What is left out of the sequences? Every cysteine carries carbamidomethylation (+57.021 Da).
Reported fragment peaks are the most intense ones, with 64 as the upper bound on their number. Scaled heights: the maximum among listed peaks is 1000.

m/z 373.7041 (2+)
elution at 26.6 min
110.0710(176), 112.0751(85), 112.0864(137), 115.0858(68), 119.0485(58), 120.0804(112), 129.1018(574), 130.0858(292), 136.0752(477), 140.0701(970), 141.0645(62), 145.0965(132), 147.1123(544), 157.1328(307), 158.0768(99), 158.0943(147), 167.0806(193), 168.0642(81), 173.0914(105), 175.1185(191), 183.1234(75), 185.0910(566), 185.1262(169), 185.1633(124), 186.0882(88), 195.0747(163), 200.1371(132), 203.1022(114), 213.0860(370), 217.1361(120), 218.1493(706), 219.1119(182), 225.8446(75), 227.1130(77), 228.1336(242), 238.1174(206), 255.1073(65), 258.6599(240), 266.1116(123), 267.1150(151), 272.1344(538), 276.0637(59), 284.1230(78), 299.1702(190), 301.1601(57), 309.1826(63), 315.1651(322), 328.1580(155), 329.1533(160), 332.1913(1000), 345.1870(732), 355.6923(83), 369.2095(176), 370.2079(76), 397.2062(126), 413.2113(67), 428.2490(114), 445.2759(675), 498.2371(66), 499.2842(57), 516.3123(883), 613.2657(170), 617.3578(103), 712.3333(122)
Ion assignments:
129.1018 y1-H2O
130.0858 y1-NH3
147.1123 y1
200.1371 y2-H2O
203.1022 a2
213.0860 b2-H2O
218.1493 y2
258.6599 y5^2
284.1230 b3-H2O
299.1702 int ALN
309.1826 y6^2
315.1651 y3-NH3
332.1913 y3
370.2079 int ALNA
397.2062 b4-H2O
428.2490 y4-NH3
445.2759 y4
499.2842 y5-NH3
516.3123 y5
617.3578 y6
Best candidate: ETALNAK
Est. probability: 0.99
PTMs: none
Molecular formula: C31H55N9O12
Calculated mass: 745.3970 Da
Matched intensity: 45%
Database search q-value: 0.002
Source protein: SWI/SNF-related matrix-associated actin-dependent regulator of chromatin subfamily A member 4 (SMARCA4, P51532)
Taxon: Homo sapiens
Neutral mass: 745.394 Da
Order not fixed by the main ion series: none

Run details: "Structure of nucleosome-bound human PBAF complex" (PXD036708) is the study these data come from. Sample species: Homo sapiens. Sample conditions: strain: Expi293F; material: purified recombinant PBAF complex bound to acetylated nucleosome; treatment: DSS cross-linking with ADP-BeF3. Cleavage enzyme: trypsin. Acquisition details: instrument Q Exactive, fragmentation HCD.